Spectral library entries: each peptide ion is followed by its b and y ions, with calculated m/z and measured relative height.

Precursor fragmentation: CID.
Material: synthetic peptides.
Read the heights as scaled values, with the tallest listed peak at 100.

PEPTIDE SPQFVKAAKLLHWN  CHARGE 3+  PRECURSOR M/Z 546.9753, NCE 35
185.09 ... 3.6 <b2+>
285.15 ... 3.6 <y4++>
313.15 ... 2.0 <b3+>
319.14 ... 9.3 <y2+>
341.69 ... 1.8 <y5++>
344.19 ... 0.6 <b6++>
379.71 ... 1.4 <b7++>
405.73 ... 3.6 <y6++>
415.23 ... 6.0 <b8++>
441.25 ... 7.8 <y7++>
456.20 ... 8.9 <y3+>
460.22 ... 8.0 <b4+>
476.77 ... 7.4 <y8++>
479.28 ... 13.1 <b9++>
535.82 ... 16.6 <b10++>
540.82 ... 4.0 <y9++>
559.29 ... 4.8 <b5+>
569.28 ... 10.8 <y4+>
590.35 ... 9.9 <y10++>
592.36 ... 11.9 <b11++>
660.89 ... 100.0 <b12++>
663.89 ... 35.6 <y11++>
682.37 ... 12.3 <y5+>
687.38 ... 1.8 <b6+>
727.92 ... 39.8 <y12++>
753.93 ... 19.9 <b13++>
758.42 ... 3.1 <b7+>
776.44 ... 3.1 <y13++>
810.46 ... 2.9 <y6+>
829.46 ... 5.3 <b8+>
952.54 ... 0.9 <y8+>
957.55 ... 0.3 <b9+>
1080.63 ... 0.1 <y9+>
1183.72 ... 0.2 <b11+>

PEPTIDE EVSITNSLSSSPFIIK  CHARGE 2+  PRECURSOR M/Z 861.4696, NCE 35
260.20 ... 5.8 <y2+>
316.15 ... 1.7 <b3+>
373.28 ... 5.5 <y3+>
429.23 ... 2.2 <b4+>
496.29 ... 0.4 <y9++>
520.35 ... 1.6 <y4+>
530.28 ... 5.1 <b5+>
539.81 ... 0.2 <y10++>
617.40 ... 52.4 <y5+>
644.33 ... 3.3 <b6+>
647.36 ... 4.5 <y12++>
704.43 ... 47.9 <y6+>
731.36 ... 5.7 <b7+>
791.47 ... 44.7 <y7+>
796.95 ... 1.6 <y15++>
844.44 ... 14.6 <b8+>
878.50 ... 100.0 <y8+>
931.47 ... 6.0 <b9+>
991.58 ... 35.1 <y9+>
1018.51 ... 4.4 <b10+>
1078.61 ... 32.5 <y10+>
1105.54 ... 8.4 <b11+>
1192.66 ... 35.3 <y11+>
1202.59 ... 0.4 <b12+>
1293.70 ... 51.5 <y12+>
1349.66 ... 3.4 <b13+>
1406.79 ... 4.7 <y13+>
1462.74 ... 10.4 <b14+>
1493.82 ... 5.9 <y14+>
1575.83 ... 8.8 <b15+>
1592.89 ... 0.1 <y15+>

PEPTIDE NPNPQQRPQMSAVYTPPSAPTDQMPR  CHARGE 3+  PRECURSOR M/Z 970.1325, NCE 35
272.17 ... 0.2 <y2+>
326.15 ... 0.8 <b3+>
374.18 ... 0.5 <y6++>
403.21 ... 0.7 <y3+>
418.21 ... 0.7 <b7++>
422.70 ... 1.6 <y7++>
423.20 ... 1.6 <b4+>
458.22 ... 0.2 <y8++>
466.74 ... 0.3 <b8++>
501.74 ... 0.7 <y9++>
531.27 ... 7.5 <y4+>
550.26 ... 2.3 <y10++>
551.26 ... 1.9 <b5+>
596.29 ... 1.0 <b10++>
598.79 ... 87.0 <y11++>
639.80 ... 1.2 <b11++>
646.30 ... 2.1 <y5+>
649.31 ... 4.5 <y12++>
675.32 ... 7.5 <b12++>
679.32 ... 1.2 <b6+>
724.86 ... 16.9 <b13++>
730.85 ... 1.9 <y13++>
747.35 ... 1.4 <y6+>
780.38 ... 2.7 <y14++>
806.39 ... 21.6 <b14++>
815.90 ... 1.9 <y15++>
835.42 ... 6.3 <b7+>
844.40 ... 18.2 <y7+>
856.91 ... 100.0 <b15++>
905.44 ... 11.6 <b16++>
915.44 ... 6.3 <y8+>
924.93 ... 6.6 <y17++>
932.47 ... 16.5 <b8+>
988.96 ... 0.6 <y18++>
997.48 ... 1.5 <b18++>
1002.47 ... 6.5 <y9+>
1033.00 ... 13.2 <b19++>
1037.49 ... 2.2 <y19++>
1060.53 ... 0.9 <b9+>
1081.53 ... 1.1 <b20++>
1099.52 ... 15.3 <y10+>
1115.54 ... 1.9 <y20++>
1179.57 ... 3.5 <y21++>
1189.56 ... 3.4 <b22++>
1191.57 ... 1.8 <b10+>
1196.57 ... 93.8 <y11+>
1243.60 ... 0.7 <y22++>
1253.59 ... 2.4 <b23++>
1278.60 ... 0.8 <b11+>
1292.13 ... 14.1 <y23++>
1297.62 ... 13.1 <y12+>
1319.11 ... 1.6 <b24++>
1349.64 ... 4.2 <b12+>
1367.64 ... 1.0 <b25++>
1397.67 ... 0.4 <y25++>
1448.71 ... 4.2 <b13+>
1460.68 ... 6.8 <y13+>
1559.75 ... 2.0 <y14+>
1611.77 ... 3.8 <b14+>
1630.79 ... 0.6 <y15+>
1712.82 ... 19.2 <b15+>
1717.82 ... 0.6 <y16+>
1848.86 ... 0.1 <y17+>

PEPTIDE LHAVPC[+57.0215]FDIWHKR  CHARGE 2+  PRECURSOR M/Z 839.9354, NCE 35
251.15 ... 9.3 <b2+>
303.21 ... 0.6 <y2+>
322.19 ... 29.9 <b3+>
339.67 ... 0.1 <b6++>
421.26 ... 25.4 <b4+>
440.27 ... 2.4 <y3+>
470.72 ... 0.1 <b8++>
518.31 ... 0.4 <b5+>
527.26 ... 0.2 <b9++>
581.28 ... 1.1 <y8++>
620.30 ... 0.5 <b10++>
626.35 ... 6.1 <y4+>
629.81 ... 10.4 <y9++>
678.34 ... 1.1 <b6+>
679.35 ... 3.5 <y10++>
714.86 ... 18.3 <y11++>
739.44 ... 12.8 <y5+>
783.39 ... 10.3 <y12++>
825.41 ... 2.5 <b7+>
854.46 ... 1.5 <y6+>
940.43 ... 6.5 <b8+>
1001.53 ... 2.1 <y7+>
1053.52 ... 3.1 <b9+>
1161.56 ... 2.2 <y8+>
1239.60 ... 1.6 <b10+>
1258.61 ... 100.0 <y9+>
1357.68 ... 7.8 <y10+>
1376.66 ... 1.4 <b11+>
1428.72 ... 7.8 <y11+>
1504.75 ... 4.1 <b12+>

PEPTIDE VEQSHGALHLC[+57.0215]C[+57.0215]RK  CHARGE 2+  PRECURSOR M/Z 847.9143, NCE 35
303.21 ... 5.4 <y2+>
355.17 ... 6.4 <b7++>
357.18 ... 3.5 <b3+>
444.21 ... 4.2 <b4+>
463.24 ... 9.3 <y3+>
493.75 ... 4.1 <y7++>
529.27 ... 0.8 <y8++>
557.78 ... 4.6 <y9++>
581.27 ... 29.0 <b5+>
623.28 ... 66.4 <y4+>
626.31 ... 36.8 <y10++>
638.29 ... 23.3 <b6+>
669.83 ... 37.4 <y11++>
709.33 ... 49.6 <b7+>
733.86 ... 56.0 <y12++>
736.36 ... 67.2 <y5+>
774.86 ... 70.2 <b13++>
798.38 ... 21.8 <y13++>
822.41 ... 61.6 <b8+>
873.42 ... 100.0 <y6+>
959.47 ... 51.1 <b9+>
986.50 ... 66.0 <y7+>
1057.54 ... 26.5 <y8+>
1072.55 ... 41.3 <b10+>
1114.56 ... 92.7 <y9+>
1232.58 ... 10.7 <b11+>
1251.62 ... 17.0 <y10+>
1338.65 ... 8.5 <y11+>
1392.61 ... 4.9 <b12+>
1466.71 ... 0.8 <y12+>

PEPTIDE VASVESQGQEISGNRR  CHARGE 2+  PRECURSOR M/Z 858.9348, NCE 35
258.14 ... 2.1 <b3+>
331.22 ... 1.1 <y2+>
357.21 ... 1.1 <b4+>
445.26 ... 0.9 <y3+>
480.25 ... 2.3 <y8++>
486.26 ... 5.1 <b5+>
502.28 ... 4.4 <y4+>
508.77 ... 5.3 <y9++>
573.29 ... 11.5 <b6+>
589.32 ... 6.7 <y5+>
616.31 ... 100.0 <y11++>
680.83 ... 5.3 <y12++>
701.35 ... 4.3 <b7+>
702.40 ... 27.5 <y6+>
730.37 ... 14.0 <y13++>
758.37 ... 4.3 <b8+>
771.88 ... 7.1 <b15++>
773.88 ... 27.0 <y14++>
809.40 ... 10.9 <y15++>
831.44 ... 4.5 <y7+>
886.43 ... 2.8 <b9+>
959.50 ... 2.5 <y8+>
1015.47 ... 9.4 <b10+>
1016.52 ... 8.7 <y9+>
1128.55 ... 9.5 <b11+>
1144.58 ... 1.2 <y10+>
1215.59 ... 20.3 <b12+>
1231.61 ... 3.3 <y11+>
1272.61 ... 0.3 <b13+>
1360.66 ... 1.2 <y12+>
1386.65 ... 0.4 <b14+>
1459.72 ... 0.5 <y13+>
1542.75 ... 18.2 <b15+>
1617.79 ... 0.1 <y15+>

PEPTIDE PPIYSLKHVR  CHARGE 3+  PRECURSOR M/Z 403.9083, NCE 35
175.12 ... 7.8 <y1+>
195.11 ... 1.0 <b2+>
206.13 ... 25.1 <y3++>
270.17 ... 2.5 <y4++>
274.19 ... 10.3 <y2+>
308.20 ... 1.6 <b3+>
326.72 ... 1.3 <y5++>
370.23 ... 1.2 <y6++>
400.24 ... 0.2 <b7++>
411.25 ... 38.2 <y3+>
451.76 ... 12.3 <y7++>
471.26 ... 2.9 <b4+>
508.31 ... 16.9 <y8++>
518.30 ... 7.4 <b9++>
539.34 ... 8.3 <y4+>
556.83 ... 100.0 <y9++>
558.29 ... 7.0 <b5+>
652.43 ... 0.9 <y5+>
671.38 ... 10.4 <b6+>
739.46 ... 2.3 <y6+>
799.47 ... 7.0 <b7+>
902.52 ... 4.4 <y7+>
1015.60 ... 0.1 <y8+>

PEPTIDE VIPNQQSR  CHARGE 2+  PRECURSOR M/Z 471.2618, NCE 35
175.12 ... 0.1 <y1+>
213.16 ... 6.8 <b2+>
262.15 ... 0.2 <y2+>
310.21 ... 0.1 <b3+>
316.66 ... 0.1 <y5++>
365.19 ... 100.0 <y6++>
390.21 ... 0.2 <y3+>
421.73 ... 0.4 <y7++>
424.26 ... 0.1 <b4+>
518.27 ... 0.3 <y4+>
552.31 ... 0.1 <b5+>
632.31 ... 0.4 <y5+>
680.37 ... 0.2 <b6+>
729.36 ... 24.0 <y6+>
767.40 ... 0.1 <b7+>
842.45 ... 0.1 <y7+>

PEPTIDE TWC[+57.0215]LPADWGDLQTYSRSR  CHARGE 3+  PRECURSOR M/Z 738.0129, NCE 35
253.15 ... 0.1 <y4++>
262.15 ... 0.1 <y2+>
288.13 ... 8.7 <b2+>
385.20 ... 0.1 <y6++>
418.25 ... 0.2 <y3+>
448.16 ... 4.3 <b3+>
449.23 ... 1.2 <y7++>
505.77 ... 1.0 <y8++>
561.25 ... 3.3 <b4+>
563.29 ... 0.5 <y9++>
591.80 ... 1.0 <y10++>
658.30 ... 0.5 <b5+>
668.35 ... 0.3 <y5+>
684.84 ... 2.7 <y11++>
729.34 ... 3.3 <b6+>
769.40 ... 0.3 <y6+>
777.87 ... 1.5 <y13++>
826.39 ... 66.9 <y14++>
844.37 ... 0.4 <b7+>
882.94 ... 27.3 <y15++>
897.45 ... 0.2 <y7+>
962.95 ... 100.0 <y16++>
975.94 ... 0.5 <b16++>
1010.54 ... 0.4 <y8+>
1019.46 ... 0.3 <b17++>
1030.45 ... 0.4 <b8+>
1055.99 ... 0.4 <y17++>
1087.47 ... 0.2 <b9+>
1125.56 ... 0.2 <y9+>
1182.59 ... 0.1 <y10+>
1202.49 ... 0.2 <b10+>
1315.58 ... 0.1 <b11+>
1368.67 ... 0.1 <y11+>